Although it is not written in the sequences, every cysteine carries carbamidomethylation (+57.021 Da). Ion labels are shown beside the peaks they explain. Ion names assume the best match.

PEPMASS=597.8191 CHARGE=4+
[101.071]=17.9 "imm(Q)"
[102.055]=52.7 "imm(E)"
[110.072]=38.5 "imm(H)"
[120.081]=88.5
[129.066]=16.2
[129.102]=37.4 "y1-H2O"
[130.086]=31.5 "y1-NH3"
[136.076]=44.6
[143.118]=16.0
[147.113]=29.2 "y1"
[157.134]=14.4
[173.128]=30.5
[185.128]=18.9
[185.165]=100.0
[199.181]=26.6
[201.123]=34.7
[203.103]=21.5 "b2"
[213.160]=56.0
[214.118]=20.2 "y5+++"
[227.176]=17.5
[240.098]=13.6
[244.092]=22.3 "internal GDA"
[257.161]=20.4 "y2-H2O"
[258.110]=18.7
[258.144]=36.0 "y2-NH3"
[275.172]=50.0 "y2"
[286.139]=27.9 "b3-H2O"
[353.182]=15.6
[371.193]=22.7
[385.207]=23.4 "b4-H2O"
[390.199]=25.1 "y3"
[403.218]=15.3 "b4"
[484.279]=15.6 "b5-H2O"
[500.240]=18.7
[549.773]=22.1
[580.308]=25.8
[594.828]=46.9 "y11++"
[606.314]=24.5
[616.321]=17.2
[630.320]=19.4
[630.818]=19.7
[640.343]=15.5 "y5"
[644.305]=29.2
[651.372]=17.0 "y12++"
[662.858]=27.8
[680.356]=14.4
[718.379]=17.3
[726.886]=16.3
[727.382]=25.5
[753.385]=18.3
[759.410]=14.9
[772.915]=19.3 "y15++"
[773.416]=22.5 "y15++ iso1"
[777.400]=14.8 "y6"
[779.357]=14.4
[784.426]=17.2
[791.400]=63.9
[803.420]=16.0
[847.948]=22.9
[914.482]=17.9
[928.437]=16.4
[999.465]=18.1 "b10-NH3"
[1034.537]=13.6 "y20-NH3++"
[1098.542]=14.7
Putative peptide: TTTVVNVEGDALGAGILHHLN(+0.98)QK (confidence 98%)
PTMs: deamidation on N21
Formula: C103H170N30O35
Calculated mass: 2387.2445 Da
Precursor error: +1.2 ppm
Intensity explained: 39%
Protein match: Neutral amino acid transporter A (SLC1A4, P43007)
Position in protein: 458-480
Taxon: Homo sapiens
Measured neutral mass: 2387.247 Da

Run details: The sample under study is from Homo sapiens. Recorded for this sample: material: formalin-fixed paraffin-embedded tumor tissue; clinical group: diffuse large B-cell lymphoma; mixed: patient tumor and super-SILAC cell line standard; extract: tryptic peptides, strong anion exchange fractionation. For digestion, trypsin was used. Precursor fragmentation: HCD.